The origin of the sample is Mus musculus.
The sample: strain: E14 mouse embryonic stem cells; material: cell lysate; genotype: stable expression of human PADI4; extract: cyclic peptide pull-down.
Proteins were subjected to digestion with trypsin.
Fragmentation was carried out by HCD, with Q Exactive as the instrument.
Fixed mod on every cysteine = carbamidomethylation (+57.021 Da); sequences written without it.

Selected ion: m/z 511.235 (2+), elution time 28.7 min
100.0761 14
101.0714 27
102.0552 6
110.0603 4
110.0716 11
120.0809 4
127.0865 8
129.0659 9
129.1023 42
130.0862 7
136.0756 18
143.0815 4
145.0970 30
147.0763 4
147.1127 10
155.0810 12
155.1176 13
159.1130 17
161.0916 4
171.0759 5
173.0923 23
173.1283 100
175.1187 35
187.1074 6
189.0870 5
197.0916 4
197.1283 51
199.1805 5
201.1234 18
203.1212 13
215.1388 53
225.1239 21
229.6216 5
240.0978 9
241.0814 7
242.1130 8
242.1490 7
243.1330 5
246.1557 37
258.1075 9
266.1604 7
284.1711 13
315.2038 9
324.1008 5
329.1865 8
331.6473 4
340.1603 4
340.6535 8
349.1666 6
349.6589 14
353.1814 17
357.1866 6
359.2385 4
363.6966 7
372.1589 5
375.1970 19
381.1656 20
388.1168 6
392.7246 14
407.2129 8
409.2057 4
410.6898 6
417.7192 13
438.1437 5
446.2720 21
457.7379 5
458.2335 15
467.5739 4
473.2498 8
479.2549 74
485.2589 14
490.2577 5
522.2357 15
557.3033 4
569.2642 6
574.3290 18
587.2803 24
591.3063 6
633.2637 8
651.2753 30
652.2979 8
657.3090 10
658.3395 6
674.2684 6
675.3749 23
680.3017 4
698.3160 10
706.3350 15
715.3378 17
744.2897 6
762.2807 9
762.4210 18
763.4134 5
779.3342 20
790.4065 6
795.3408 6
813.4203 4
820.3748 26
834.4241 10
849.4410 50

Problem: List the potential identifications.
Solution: ELQEM[Oxidation]EAR (99%)

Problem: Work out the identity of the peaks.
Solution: imm. Q at 101.0714, a1 at 102.0552, y1 at 175.1187, a2 at 215.1388, b2-H2O at 225.1239, b2 at 243.1330, y2 at 246.1557, b3-H2O at 353.1814, y3-H2O at 357.1866, y3 at 375.1970, y6-H2O²⁺ at 381.1656, y4-CH4SO at 458.2335, y4 at 522.2357, y5-CH4SO at 587.2803, y5-H2O at 633.2637, y5 at 651.2753, y6-CH4SO at 715.3378, y6 at 779.3342

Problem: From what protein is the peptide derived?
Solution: DnaJ homolog subfamily C member 21 (Dnajc21, E9Q8D0), residues 267 to 274.

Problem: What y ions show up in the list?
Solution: y1, y2, y3, y4, y5 and y6.

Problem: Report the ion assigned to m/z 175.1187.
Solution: m/z 175.1187 is labelled y1, which refers to the last residue (R), charge 1+.